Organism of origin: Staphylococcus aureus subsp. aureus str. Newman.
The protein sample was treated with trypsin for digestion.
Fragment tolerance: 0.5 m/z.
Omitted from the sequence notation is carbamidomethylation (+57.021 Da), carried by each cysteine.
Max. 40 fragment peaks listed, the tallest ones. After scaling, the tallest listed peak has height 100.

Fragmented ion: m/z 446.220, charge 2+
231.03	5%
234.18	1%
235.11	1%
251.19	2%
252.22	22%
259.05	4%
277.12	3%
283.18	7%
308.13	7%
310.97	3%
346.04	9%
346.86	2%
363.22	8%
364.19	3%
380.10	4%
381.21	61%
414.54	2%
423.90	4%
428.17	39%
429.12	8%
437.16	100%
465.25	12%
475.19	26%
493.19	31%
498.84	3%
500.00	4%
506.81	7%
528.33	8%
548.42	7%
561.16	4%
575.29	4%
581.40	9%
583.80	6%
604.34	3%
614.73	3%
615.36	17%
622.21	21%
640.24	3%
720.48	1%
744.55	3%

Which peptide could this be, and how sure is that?
EFSFEPK(+8)
Probability correct: 99%

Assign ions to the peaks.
{"234.18": "y2-H2O", "252.22": "y2", "259.05": "b2-H2O", "277.12": "b2", "346.04": "b3-H2O", "363.22": "y3-H2O", "381.21": "y3", "437.16": "precursor-H2O(2+)", "493.19": "b4-H2O", "528.33": "y4", "615.36": "y5", "622.21": "b5-H2O", "640.24": "b5", "744.55": "y6-H2O"}

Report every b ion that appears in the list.
b2 and b5.

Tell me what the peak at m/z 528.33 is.
That peak, m/z 528.33, is y4: the last 4 residues (FEPK), charge 1+.

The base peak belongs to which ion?
That peak, m/z 437.16, is precursor-H2O(2+): the whole peptide after loss of water.